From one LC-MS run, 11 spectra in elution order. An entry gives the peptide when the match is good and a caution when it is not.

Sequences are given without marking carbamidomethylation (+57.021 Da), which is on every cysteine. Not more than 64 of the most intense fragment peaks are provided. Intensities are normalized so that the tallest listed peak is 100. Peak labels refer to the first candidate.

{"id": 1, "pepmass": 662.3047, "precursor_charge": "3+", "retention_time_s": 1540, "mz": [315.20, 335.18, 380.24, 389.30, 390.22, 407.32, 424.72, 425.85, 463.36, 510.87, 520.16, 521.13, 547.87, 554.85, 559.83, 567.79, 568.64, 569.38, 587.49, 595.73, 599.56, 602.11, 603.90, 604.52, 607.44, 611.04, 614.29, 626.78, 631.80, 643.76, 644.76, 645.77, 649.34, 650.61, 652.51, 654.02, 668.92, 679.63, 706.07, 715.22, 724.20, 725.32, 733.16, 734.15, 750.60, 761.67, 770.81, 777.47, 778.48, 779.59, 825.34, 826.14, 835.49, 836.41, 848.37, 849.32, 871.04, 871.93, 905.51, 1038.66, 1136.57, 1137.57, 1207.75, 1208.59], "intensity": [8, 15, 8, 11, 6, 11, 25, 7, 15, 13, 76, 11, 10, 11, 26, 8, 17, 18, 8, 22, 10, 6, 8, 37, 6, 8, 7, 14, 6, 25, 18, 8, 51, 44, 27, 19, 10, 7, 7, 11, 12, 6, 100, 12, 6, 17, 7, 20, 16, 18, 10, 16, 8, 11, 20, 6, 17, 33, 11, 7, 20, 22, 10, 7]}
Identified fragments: b14++ 733.16, y4+ or b10++ 520.16, y5+ 649.34, y11++ 643.76, y7++ 424.72, b11+ 1137.57, y6+ 777.47, y7+ 848.37, b11++ 569.38, y16++ 871.04, b16++ 826.14, y2+ 335.18, y3+ 463.36, b10-H2O++ 510.87, b8+ 836.41, y6++ 389.30, y13++ 715.22, b13++ 668.92, y15++ 835.49, y12++ 679.63, b12+ 1208.59, b10+ 1038.66, y7+ 13C 849.32
Sequence: N(+0.98)EAIQAAHDSVAQEGQCR - low, 60% or NEAIQAAHDSVAQEGQCR at M+1 - very low, 20% or NEAIQ(+0.98)AAHDSVAQEGQCR - very low, 15%

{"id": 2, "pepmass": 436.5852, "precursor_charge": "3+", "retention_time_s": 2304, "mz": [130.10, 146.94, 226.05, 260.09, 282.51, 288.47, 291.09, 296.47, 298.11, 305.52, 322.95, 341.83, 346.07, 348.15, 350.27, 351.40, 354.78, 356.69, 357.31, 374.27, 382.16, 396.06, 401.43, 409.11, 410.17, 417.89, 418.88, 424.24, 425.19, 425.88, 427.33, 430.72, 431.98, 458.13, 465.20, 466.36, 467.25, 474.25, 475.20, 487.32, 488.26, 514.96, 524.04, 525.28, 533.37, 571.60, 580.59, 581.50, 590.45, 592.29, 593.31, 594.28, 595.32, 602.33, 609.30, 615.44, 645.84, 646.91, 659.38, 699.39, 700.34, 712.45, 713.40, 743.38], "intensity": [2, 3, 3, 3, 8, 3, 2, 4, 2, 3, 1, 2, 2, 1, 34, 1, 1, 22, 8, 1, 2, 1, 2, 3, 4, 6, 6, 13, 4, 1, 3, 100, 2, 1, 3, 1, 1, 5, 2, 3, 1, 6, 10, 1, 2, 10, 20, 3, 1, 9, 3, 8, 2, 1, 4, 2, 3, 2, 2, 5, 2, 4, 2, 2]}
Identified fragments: p-H2O+++ 430.72, b6++ 350.27, y10++ 580.59, y9++ 524.04, y5-NH3+ 592.29, b8++ 474.25, b6+ 699.39, y7++ 410.17, y5+ 609.30, y5-NH3+ 13C 593.31, b6+ 13C 700.34
Sequence: FILN(+0.98)LPTFSVR - low, 45% or FILNLPTFSVR at M+1 - very low, 5%

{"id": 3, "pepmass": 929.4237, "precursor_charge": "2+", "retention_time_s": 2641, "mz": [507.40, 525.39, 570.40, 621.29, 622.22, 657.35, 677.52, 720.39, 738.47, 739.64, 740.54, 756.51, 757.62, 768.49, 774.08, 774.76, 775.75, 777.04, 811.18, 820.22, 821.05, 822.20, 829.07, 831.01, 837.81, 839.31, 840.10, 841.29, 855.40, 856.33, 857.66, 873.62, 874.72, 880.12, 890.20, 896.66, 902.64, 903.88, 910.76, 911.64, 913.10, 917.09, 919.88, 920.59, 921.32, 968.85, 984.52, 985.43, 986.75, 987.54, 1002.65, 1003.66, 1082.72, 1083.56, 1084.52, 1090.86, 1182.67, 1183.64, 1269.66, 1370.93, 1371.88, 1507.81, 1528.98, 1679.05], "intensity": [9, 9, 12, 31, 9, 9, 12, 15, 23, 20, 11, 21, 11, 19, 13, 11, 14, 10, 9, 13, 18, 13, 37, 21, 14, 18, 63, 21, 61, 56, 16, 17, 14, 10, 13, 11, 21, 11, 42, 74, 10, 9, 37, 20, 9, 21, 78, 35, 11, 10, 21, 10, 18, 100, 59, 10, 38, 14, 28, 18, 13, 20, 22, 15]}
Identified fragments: y9+ 1083.56, y8+ 984.52, b16++ 840.10, y7+ 855.40, y9+ 13C 1084.52, y10+ 1182.67, y15++ 829.07, p-H2O++ 919.88, y8+ 13C 985.43, y5+ 621.29, y11+ 1269.66, b8-H2O+ 756.51, b10+ 1002.65, y6+ 768.49, b9+ 873.62, b16+ 1679.05, y10+ 13C 1183.64, b6-H2O+ 570.40, b8-H2O+ 13C 757.62, b10+ 13C 1003.66, y5+ 13C 622.22, b7-H2O+ 657.35, y4+ 507.40
Sequence: VTQGTTSVVQ(+0.98)SFNRGDC at M+1 - high, 90%

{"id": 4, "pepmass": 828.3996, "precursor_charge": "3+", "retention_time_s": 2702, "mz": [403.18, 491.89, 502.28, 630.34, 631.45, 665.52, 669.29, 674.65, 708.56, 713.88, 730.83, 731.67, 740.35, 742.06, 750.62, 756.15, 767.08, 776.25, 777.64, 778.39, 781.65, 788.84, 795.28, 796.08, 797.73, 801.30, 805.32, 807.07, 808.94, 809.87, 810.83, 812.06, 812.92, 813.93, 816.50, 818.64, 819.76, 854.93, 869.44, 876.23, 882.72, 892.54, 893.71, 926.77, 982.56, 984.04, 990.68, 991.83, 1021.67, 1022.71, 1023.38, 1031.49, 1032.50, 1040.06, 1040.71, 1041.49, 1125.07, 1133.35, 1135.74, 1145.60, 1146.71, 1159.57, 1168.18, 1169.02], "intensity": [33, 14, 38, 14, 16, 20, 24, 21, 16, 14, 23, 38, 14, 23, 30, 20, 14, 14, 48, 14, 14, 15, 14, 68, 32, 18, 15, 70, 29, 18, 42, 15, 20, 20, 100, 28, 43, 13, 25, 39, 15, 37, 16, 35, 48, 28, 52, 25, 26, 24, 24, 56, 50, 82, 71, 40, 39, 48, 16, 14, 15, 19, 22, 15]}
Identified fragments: b18++ 1040.71, b14++ 796.08, b20++ 1133.35, y7+ 777.64, b9+ 982.56, b13++ 731.67, y5+ 502.28, y8+ 892.54, b16++ 926.77, y4+ 403.18, y13++ 750.62, b8+ 869.44, y12++ 669.29, b12++ 674.65, b12-H2O++ 665.52, b21-H2O++ 1159.57, y8+ 13C 893.71, y10+ 1135.74, b10+ 1145.60, b9++ 491.89, y6+ 630.34
Sequence: TSRPENAIIYSN(+0.98)NEDFQVGQAK at M+1 - high, 85%

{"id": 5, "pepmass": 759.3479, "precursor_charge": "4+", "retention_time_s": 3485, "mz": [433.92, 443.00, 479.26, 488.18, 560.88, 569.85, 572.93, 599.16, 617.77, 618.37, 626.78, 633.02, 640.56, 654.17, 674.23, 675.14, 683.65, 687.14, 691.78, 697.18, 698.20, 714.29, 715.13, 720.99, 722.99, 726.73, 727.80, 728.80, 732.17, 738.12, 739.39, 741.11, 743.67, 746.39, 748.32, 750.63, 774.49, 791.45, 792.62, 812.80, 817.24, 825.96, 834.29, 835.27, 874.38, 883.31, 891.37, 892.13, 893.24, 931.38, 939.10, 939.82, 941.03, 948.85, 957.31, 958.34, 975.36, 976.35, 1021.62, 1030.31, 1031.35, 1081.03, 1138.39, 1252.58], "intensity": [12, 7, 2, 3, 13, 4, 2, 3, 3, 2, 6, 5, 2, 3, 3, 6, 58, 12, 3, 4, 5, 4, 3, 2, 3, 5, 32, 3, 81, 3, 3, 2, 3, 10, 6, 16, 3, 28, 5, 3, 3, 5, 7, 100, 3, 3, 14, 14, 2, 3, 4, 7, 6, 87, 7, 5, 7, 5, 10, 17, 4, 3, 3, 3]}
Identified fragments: y15++ 835.27, y17++ 948.85, b12++ 683.65, y18++ 1030.31, y16++ 892.13, y18-H2O++ 1021.62, b9+ 975.36, b9+ 13C 976.35, b7+ 714.29, b10+ 1138.39, b11+ 1252.58, y19++ 1081.03, b6+ 599.16, b8+ 874.38
Sequence: TPQNSADCTYNLSSTLTLTSTQ(+0.98)YN(+0.98)SHK - low, 40% or TPQNSADCTYNLSSTLTLTSTQYN(+0.98)SHK at M+1 - very low, 20% or TPQNSADCTYN(+0.98)LSSTLTLTSTQYN(+0.98)SHK - very low, 5% or TPQNSADCTYN(+0.98)LSSTLTLTSTQ(+0.98)YNSHK - very low, 5%

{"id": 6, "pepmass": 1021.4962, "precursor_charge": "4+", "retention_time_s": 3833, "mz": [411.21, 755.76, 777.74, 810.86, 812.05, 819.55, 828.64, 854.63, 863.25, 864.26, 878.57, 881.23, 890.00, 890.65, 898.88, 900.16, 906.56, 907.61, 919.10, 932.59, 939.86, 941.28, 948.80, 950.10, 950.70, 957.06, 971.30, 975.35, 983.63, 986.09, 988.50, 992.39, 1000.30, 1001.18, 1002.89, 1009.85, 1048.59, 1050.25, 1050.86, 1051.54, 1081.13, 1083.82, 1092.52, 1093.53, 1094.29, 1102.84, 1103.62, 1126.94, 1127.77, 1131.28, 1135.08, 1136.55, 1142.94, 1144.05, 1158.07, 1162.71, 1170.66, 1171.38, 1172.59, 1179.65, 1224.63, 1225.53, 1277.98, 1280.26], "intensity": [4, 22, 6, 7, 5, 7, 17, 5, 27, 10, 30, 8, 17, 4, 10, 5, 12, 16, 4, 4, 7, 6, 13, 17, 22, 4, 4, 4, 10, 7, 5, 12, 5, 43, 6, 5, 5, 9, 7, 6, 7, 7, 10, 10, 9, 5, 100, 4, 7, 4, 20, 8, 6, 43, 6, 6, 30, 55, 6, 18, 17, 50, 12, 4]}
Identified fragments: b23-H2O++ 1170.66, y16++ 863.25, b23++ 1179.65, y18++ 950.10, y17++ 906.56, b19++ 992.39, b19-H2O++ 983.63, y21++ 1093.53, b21++ 1092.52, y20++ 1050.25, b22++ 1136.55, y15++ 819.55, b10+ 1048.59
Sequence: TFPSVRQ(+0.98)SSGLYSLSSVVSVTSSSQPVTCNVAHPATNTK at M+1 - very low, 20% or TFPSVRQ(+0.98)SSGLYSLSSVVSVTSSSQPVTCNVAHPATN(+0.98)TK - very low, 20% or TFPSVRQ(+0.98)SSGLYSLSSVVSVTSSSQPVTCN(+0.98)VAHPATNTK - very low, 15% or TFPSVRQSSGLYSLSSVVSVTSSSQPVTCN(+0.98)VAHPATNTK at M+1 - very low, 10%

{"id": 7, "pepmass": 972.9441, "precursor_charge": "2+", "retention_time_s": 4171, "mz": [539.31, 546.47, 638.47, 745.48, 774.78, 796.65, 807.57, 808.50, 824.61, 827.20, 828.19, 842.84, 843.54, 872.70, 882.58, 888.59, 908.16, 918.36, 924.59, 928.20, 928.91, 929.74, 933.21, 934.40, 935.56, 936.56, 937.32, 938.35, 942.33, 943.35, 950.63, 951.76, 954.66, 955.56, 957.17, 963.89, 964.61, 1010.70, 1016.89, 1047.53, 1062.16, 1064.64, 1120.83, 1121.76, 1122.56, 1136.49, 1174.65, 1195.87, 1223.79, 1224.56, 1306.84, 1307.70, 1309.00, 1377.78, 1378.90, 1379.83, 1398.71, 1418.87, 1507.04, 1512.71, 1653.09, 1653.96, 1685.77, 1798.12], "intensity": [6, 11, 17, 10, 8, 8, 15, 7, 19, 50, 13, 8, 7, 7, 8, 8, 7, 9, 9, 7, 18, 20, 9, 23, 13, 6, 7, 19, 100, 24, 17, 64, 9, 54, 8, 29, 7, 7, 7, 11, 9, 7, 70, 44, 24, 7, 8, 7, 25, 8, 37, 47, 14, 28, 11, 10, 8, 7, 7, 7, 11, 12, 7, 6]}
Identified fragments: y10+ 1120.83, y14++ 827.20, y10+ 13C 1121.76, y11+ 1306.84, p-H2O++ 963.89, y12+ 1377.78, y8+ 934.40, b6+ 824.61, b5+ 638.47, b6-NH3+ 807.57, y8+ 13C 935.56, y14+ 13C 1653.96, y14+ 1653.09, y12+ 13C 1378.90, y5+ 546.47, b11+ 1398.71, a6+ 796.65, y7+ 774.78, b8+ 1010.70, b12+ 1512.71, b6-NH3+ 13C 808.50, b15+ 1798.12, a4+ 539.31
Sequence: YQFQAWGECDLNTALK at M+1 - low, 60% or YQFQAWGECDLN(+0.98)TALK - very low, 25%

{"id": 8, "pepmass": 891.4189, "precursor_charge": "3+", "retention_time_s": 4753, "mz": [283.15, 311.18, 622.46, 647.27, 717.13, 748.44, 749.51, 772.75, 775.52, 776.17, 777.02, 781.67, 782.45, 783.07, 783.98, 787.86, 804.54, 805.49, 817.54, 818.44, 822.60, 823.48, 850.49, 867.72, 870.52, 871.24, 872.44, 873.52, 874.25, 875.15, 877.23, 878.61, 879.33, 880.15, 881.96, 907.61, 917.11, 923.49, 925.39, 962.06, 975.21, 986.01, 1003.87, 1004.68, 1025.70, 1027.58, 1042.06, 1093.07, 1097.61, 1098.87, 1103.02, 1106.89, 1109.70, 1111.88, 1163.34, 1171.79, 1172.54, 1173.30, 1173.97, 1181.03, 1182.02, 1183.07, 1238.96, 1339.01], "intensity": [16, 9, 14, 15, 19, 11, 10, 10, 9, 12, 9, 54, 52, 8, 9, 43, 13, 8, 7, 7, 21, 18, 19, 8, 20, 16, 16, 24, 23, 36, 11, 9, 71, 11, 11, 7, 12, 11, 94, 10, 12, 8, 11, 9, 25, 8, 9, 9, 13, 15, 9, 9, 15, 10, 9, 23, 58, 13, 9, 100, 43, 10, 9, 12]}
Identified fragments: no ion series assigned
Sequence: none found

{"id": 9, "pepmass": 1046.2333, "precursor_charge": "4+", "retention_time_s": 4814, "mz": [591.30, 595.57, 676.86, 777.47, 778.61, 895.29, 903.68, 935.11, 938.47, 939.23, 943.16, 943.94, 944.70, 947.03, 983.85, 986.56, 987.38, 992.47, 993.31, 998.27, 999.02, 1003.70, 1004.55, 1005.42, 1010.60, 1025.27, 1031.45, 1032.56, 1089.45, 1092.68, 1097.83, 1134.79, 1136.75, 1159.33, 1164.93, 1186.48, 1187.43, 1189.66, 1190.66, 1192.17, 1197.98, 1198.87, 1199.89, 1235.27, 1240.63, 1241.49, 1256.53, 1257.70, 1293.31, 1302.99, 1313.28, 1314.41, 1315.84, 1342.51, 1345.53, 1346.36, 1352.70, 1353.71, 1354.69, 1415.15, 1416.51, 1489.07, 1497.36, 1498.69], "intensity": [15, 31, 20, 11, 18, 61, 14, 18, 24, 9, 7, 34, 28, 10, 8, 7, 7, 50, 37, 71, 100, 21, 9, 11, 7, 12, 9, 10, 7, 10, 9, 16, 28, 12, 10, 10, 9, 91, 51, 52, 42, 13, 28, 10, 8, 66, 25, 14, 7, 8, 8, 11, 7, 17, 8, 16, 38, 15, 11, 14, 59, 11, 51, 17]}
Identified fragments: y10+ 1189.66, b24+++ 895.29, b26++ 1497.36, y10+ 13C 1190.66, b32+++ 1197.98, y11+ 1352.70, y10++ 595.57, b21++ or y31-H2O+++ 1199.89, b22++ 1256.53, b18++ 1003.70, y11++ 676.86, b24++ 1342.51, y11+ 13C 1353.71, y4+ 591.30, b16++ 903.68, y8+ 1005.42, y6+ 777.47, y9+ 1092.68, b17++ 947.03, y18++ 1089.45
Sequence: VYTM(+15.99)GPPREELSSRSVSLTCMIN(+0.98)GFYPSDISVEWEK - very low, 35% or VYTMGPPREELSSRSVSLTCM(+15.99)IN(+0.98)GFYPSDISVEWEK - very low, 15% or VYTM(+15.99)GPPREELSSRSVSLTCMINGFYPSDISVEWEK at M+1 - very low, 10%

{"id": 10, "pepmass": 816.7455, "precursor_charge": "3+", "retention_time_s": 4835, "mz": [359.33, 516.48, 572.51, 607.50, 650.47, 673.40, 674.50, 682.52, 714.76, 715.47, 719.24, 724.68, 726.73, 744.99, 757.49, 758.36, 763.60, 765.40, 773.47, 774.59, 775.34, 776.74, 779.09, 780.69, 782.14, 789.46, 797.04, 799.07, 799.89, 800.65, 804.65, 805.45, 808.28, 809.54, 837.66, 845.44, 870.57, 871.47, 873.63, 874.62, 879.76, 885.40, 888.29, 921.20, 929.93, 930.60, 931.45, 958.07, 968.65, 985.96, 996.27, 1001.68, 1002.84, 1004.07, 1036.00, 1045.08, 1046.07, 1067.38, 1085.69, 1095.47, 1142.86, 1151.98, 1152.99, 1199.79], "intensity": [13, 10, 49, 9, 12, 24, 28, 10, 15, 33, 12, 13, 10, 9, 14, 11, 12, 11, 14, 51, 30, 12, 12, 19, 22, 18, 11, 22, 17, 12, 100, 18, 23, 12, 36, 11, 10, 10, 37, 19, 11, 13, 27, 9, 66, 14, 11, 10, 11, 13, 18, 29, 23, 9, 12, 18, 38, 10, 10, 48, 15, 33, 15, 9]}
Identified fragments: b16-H2O++ 929.93, y8+ 774.59, y6+ 572.51, b20++ 1095.47, y9+ 873.63, b14++ 837.66, b21++ 1151.98, b12-H2O++ 715.47, y10+ 1001.68, y7+ or y13-H2O++ 673.40, y10+ 13C 1002.84, y9+ 13C 874.62, b18++ 996.27, y8-NH3+ 757.49, b12++ 724.68, y3+ 359.33, b7+ 885.40, y13++ 682.52, b5+ 607.50
Sequence: VVTFCDYAQ(+0.98)NTFQVTTGGVVLK - low, 55% or VVTFCDYAQN(+0.98)TFQVTTGGVVLK - very low, 15% or VVTFCDYAQNTFQ(+0.98)VTTGGVVLK - very low, 5% or VVTFCDYAQNTFQVTTGGVVLK at M+1 - very low, 5%

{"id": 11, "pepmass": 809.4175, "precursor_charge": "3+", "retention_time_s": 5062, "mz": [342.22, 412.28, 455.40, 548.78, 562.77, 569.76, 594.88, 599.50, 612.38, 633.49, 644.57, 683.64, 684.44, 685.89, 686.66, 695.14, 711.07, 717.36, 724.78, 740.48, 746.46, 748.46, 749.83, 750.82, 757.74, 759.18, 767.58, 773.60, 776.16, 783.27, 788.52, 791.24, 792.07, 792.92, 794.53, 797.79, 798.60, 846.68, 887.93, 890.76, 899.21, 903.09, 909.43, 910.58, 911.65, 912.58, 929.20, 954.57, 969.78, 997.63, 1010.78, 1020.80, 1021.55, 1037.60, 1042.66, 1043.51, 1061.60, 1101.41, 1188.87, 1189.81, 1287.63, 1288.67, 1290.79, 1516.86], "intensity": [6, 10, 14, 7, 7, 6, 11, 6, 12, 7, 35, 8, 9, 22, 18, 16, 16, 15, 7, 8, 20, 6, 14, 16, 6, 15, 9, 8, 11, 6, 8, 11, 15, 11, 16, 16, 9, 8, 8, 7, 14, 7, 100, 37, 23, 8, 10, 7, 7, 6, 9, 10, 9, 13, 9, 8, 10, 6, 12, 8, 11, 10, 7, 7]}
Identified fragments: y8+ 909.43, y8+ 13C 910.58, b12++ 644.57, b13-H2O++ 685.89, b7+ 746.46, b13++ 695.14, y7-H2O+ 794.53, b14++ 759.18, y8++ 455.40, y9+ 1037.60, b11+ 1188.87, y5+ 612.38, b12+ 1287.63, b11++ 594.88, b12+ 13C 1288.67, y19++ or b10-H2O+ 1042.66, b11+ 13C 1189.81, y12++ 683.64, b14+ 1516.86, b6+ 633.49, y10++ 569.76, b3+ 342.22
Sequence: LLDFGSLSNLQVTQPTVGM(+15.99)NFK at M+1 - moderate, 65% or LLDFGSLSN(+0.98)LQVTQPTVGM(+15.99)NFK - very low, 10% or LLDFGSLSNLQ(+0.98)VTQPTVGM(+15.99)NFK - very low, 10%

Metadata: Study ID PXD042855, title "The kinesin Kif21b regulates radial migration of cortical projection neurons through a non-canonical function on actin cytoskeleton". Sample: Mus musculus. Recorded for this sample: material: brain cortex; time: embryonic day 18. Enzymatic digestion was performed using trypsin. Acquisition details: instrument Orbitrap Exploris 480, fragmentation CID. Expect fragment mass errors of up to 0.5 m/z.